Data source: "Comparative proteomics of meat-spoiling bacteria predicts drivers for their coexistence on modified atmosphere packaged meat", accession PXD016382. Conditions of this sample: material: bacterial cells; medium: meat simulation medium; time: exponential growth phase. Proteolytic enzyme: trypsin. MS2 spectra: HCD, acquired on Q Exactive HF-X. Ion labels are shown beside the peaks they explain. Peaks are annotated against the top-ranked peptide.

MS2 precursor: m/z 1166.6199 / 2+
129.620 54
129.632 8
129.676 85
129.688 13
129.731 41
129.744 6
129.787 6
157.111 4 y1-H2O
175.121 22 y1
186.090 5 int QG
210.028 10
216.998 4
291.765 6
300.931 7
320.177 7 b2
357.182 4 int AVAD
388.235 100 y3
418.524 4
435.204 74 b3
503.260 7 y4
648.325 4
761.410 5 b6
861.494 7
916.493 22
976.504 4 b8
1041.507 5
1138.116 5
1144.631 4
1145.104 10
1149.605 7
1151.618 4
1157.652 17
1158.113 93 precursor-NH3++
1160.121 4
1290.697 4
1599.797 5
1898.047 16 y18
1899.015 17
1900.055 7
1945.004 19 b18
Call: RYDNVLSQLNSQGIAVADNVR (0.90)
Mods: none
Formula: C98H162N32O34
Error: +13.8 ppm
Matched intensity: 50%
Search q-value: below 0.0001
Order not shown by the fragments: R1-Y2, N4-L6, S7-Q8, L9-A17, N19-V20